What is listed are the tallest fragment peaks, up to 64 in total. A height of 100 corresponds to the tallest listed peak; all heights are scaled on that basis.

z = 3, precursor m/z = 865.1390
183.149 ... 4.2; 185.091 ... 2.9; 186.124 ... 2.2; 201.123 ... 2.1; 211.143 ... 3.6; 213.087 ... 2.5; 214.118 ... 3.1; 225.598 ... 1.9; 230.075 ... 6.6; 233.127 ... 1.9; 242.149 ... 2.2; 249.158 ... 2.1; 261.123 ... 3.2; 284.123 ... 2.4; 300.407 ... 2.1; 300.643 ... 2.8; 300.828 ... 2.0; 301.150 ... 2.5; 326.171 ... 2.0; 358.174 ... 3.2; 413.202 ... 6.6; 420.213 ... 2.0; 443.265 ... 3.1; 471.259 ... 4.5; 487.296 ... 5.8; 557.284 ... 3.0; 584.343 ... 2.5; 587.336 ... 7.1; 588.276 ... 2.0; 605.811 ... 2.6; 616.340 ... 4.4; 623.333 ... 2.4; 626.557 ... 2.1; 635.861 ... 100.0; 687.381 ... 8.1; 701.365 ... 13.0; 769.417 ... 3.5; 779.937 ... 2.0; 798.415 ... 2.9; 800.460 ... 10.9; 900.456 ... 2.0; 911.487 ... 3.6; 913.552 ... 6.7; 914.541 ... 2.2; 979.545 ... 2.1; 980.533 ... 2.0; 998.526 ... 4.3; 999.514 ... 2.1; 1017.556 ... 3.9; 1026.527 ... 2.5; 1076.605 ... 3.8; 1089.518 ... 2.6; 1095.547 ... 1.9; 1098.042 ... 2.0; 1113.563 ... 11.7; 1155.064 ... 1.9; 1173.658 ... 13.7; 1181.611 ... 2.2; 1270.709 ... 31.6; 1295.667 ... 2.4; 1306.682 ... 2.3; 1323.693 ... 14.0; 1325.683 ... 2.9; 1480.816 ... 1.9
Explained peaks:
y4 487.296
y5 +E 616.340
y6 +A 687.381
y7 +L 800.460
y8 +I 913.552
y9 +Y 1076.605
y10 +P 1173.658
y10^2+ 587.336
y11 +P 1270.709
y11^2+ 635.861
b2 +VN 214.118
b5 +MKD 588.276
b6 +L 701.365
b7 +P 798.415
b9 +SL 998.526
b10 +D 1113.563
b10^2+ 557.284
b11^2+ +P 605.811
b12 +L 1323.693
b9-H2O 980.533
b10-H2O 1095.547
b12-NH3 1306.682
a2 186.124
int LP-CO 183.149
int PS 185.091
int SL 201.123
int LP 211.143
int DP 213.087
int PY-CO 233.127
int QL 242.149
int PY 261.123
int DLP 326.171
int PPY 358.174
int DLPS 413.202
int LPPY 471.259
int PPYIL 584.343
First choice: VNMKDLPSLDPLPPYILAEAQLR, 0.99
Modifications: none; Chemical formula: C118H193N29O34S; Error: -1.3 ppm; Cleavages seen: 15 of 22; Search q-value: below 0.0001; Taxon: Homo sapiens; Order taken from the database: V1-N2, M3-D5, S8-L9, A20-R23

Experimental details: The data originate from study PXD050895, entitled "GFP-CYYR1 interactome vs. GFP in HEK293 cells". Taxon: Homo sapiens. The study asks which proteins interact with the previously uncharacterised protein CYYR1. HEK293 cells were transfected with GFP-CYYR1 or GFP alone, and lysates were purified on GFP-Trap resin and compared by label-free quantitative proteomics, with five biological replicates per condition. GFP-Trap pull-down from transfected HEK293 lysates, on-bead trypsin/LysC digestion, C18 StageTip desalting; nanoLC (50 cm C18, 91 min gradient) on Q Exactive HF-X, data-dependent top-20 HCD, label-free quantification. The sample: strain: HEK293; material: cell lysate; extract: GFP-Trap affinity pull-down. Proteins were digested with trypsin. Note that the data were acquired on Q Exactive HF-X with HCD fragmentation.